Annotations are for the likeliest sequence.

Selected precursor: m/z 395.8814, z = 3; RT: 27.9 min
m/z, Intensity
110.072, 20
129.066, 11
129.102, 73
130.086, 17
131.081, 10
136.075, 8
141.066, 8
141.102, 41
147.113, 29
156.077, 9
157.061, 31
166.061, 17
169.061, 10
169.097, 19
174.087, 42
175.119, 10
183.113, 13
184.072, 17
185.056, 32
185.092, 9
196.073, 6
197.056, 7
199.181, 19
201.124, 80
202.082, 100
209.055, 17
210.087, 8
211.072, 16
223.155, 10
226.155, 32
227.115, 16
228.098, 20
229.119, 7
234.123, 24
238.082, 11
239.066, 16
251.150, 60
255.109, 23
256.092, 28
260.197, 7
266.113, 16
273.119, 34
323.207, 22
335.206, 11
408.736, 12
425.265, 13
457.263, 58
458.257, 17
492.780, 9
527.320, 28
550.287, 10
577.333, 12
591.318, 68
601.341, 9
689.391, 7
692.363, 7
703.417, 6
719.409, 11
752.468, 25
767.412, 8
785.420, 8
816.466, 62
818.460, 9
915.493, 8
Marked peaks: 147.113: y1 +K; 260.197: y2 +L; 591.318: y5 +PM[+15.9949]S; 719.409: y6 +K; 816.466: y7 +P; 408.736: y7++; 457.263: y8++ +P; 492.780: y9++ +A; 202.082: b2 +NS; 273.119: b3 +A; 129.102: y1-H2O; 130.086: y1-NH3; 527.320: y5-CH4SO; 752.468: y7-CH4SO; 425.265: y8-CH4SO++; 184.072: b2-H2O; 185.056: b2-NH3; 255.109: b3-H2O; 256.092: b3-NH3; 174.087: a2; 323.207: internal PPK
Rank 1: NSAPPKPM[+15.9949]SLK - 0.99
Modifications: oxidation on M8
Error: +0.0 ppm
Share of listed intensity explained: 51%
Protein match: T-complex protein 10A homolog 1 (TCP10L, Q8TDR4)
Residues whose order the peaks leave open: N1-S2, P7-S9

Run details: The analysed material came from Homo sapiens. Note that fragmentation was by HCD.